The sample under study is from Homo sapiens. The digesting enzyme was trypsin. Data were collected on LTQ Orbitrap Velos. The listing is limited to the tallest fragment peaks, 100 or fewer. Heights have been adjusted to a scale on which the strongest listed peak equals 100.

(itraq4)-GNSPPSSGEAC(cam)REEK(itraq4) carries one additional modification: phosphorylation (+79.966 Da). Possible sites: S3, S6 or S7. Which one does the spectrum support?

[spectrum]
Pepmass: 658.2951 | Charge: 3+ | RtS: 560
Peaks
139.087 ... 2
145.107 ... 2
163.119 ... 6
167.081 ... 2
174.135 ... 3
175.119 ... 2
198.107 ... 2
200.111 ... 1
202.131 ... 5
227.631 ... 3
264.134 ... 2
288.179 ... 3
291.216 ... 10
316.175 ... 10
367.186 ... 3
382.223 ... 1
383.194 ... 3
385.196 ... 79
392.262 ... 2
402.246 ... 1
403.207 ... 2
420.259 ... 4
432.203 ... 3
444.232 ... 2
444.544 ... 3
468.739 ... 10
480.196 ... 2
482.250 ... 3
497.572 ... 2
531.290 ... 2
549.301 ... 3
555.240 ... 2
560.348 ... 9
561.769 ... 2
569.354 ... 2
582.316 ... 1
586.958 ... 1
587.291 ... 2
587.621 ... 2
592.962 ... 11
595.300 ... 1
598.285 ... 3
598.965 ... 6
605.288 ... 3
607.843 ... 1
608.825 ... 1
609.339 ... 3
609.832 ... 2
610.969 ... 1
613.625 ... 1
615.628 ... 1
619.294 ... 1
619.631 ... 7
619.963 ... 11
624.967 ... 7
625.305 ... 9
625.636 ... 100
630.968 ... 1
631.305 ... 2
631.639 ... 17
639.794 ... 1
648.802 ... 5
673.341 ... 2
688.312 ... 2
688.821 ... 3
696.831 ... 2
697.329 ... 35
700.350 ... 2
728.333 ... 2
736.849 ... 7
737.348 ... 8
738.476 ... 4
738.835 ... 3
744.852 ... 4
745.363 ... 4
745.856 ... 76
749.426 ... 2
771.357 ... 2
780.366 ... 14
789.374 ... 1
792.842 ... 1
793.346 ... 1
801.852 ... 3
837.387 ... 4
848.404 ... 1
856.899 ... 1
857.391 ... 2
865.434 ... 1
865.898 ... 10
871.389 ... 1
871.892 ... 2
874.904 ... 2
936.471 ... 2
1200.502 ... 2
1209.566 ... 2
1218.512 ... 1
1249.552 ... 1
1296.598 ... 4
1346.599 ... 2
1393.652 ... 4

site: S3 | peptide: (itraq4)-GNS(ph)PPSSGEAC(cam)REEK(itraq4). The site that agrees with y10++ at 648.802, y11++ at 697.329 and y12++ at 745.856 is S3 and not S6. y10++ at 648.802, y11++ at 697.329 and y12++ at 745.856 can be matched with the modification on S3, but not with it on S7.

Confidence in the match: 99%
Labelled peaks:
  145.107 cleaved tag
  174.135 a1
  202.131 b1
  288.179 a2
  291.216 y1
  316.175 b2
  385.196 b3-H3PO4
  402.246 y2-H2O
  420.259 y2
  468.739 y6++
  482.250 b4-H3PO4
  497.572 y12+++
  531.290 y3-H2O
  549.301 y3
  555.240 int PPSSGE
  561.769 y8++
  605.288 y9++
  625.636 parent-H3PO4+++
  639.794 y10-H2O++
  648.802 y10++
  688.821 y11-NH3++
  697.329 y11++
  736.849 y12-H2O++
  737.348 y12-NH3++
  745.856 y12++
  780.366 y13-H3PO4++
  792.842 b14-H3PO4++
  793.346 b14-H3PO4++ iso1
  837.387 y14-H3PO4++
  848.404 y5-NH3
  865.434 y5
  936.471 y6
  1209.566 y9
  1296.598 y10
  1393.652 y11